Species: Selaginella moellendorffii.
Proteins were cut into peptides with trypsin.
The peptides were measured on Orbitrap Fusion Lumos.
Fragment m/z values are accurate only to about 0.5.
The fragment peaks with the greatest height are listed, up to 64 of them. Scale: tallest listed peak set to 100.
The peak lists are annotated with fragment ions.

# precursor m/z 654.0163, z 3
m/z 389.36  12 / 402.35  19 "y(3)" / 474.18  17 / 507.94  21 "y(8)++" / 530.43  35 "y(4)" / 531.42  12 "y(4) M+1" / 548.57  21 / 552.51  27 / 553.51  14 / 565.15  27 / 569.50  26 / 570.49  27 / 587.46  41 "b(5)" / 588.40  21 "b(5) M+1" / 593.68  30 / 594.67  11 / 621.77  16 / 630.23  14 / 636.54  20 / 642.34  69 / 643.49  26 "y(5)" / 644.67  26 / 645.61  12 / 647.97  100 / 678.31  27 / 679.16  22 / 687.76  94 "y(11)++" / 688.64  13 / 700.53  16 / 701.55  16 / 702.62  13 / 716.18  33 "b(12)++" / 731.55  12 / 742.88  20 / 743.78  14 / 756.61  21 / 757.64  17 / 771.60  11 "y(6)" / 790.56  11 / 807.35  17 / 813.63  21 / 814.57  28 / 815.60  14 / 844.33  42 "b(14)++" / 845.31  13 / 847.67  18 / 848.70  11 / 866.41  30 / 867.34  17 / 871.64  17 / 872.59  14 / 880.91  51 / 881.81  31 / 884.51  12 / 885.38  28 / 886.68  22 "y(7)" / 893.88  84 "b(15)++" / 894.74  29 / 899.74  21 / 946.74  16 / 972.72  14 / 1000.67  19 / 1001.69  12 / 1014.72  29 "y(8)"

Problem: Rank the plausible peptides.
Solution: QTPFLPYVQDQLQQVR, 99%

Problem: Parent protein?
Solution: Complex III subunit VII (SELMODRAFT_228505, D8S3K6), residues 86 to 101; it is shared, with other genes numbering 1.